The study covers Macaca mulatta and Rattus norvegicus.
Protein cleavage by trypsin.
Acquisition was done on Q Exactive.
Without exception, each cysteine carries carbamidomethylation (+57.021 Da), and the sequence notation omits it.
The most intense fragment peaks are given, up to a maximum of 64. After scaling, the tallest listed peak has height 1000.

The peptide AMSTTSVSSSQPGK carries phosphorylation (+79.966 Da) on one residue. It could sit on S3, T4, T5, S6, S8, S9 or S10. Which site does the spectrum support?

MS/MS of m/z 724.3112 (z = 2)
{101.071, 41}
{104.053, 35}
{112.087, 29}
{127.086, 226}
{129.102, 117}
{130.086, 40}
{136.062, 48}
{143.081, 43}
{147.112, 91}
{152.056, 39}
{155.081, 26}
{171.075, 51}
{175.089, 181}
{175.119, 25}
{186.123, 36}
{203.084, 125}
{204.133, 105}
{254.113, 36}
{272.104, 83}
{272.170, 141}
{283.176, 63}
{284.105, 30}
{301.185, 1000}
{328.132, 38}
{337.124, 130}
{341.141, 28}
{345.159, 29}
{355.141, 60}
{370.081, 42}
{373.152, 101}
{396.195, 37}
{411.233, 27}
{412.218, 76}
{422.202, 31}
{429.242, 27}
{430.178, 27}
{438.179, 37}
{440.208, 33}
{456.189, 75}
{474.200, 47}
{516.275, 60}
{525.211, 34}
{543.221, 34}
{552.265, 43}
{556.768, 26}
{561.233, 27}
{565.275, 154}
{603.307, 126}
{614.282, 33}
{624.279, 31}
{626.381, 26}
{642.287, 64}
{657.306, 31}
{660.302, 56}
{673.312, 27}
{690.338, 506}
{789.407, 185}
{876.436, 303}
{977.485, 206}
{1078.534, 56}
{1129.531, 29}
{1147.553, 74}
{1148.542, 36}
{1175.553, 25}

The modification lies on S3, hence AMS(ph)TTSVSSSQPGK. It is S3, and not T4, that fits b(3) at 370.081 and y(11) at 1078.534. What is seen for b(3) at 370.081, y(10) at 977.485 and y(11) at 1078.534 fits S3 and does not fit T5. What is seen for y(9) at 876.436, y(10) at 977.485 and y(11) at 1078.534 fits S3 and does not fit S6.

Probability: 99%
Fragment assignments: 147.112 = y(1), 204.133 = y(2), 301.185 = y(3), 429.242 = y(4), 516.275 = y(5), 603.307 = y(6), 690.338 = y(7), 789.407 = y(8), 876.436 = y(9), 977.485 = y(10), 1078.534 = y(11), 203.084 = b(2), 370.081 = b(3), 129.102 = y(1)-H2O, 130.086 = y(1)-NH3, 186.123 = y(2)-H2O, 283.176 = y(3)-H2O, 411.233 = y(4)-H2O, 412.218 = y(4)-NH3, 673.312 = y(7)-NH3, 1147.553 = y(12)-H3PO4, 272.104 = b(3)-H3PO4, 373.152 = b(4)-H3PO4, 474.200 = b(5)-H3PO4, 561.233 = b(6)-H3PO4, 660.302 = b(7)-H3PO4, 175.089 = a(2), 127.086 = int PG-CO, 155.081 = int PG, 101.071 = Q immonium, 104.053 = M immonium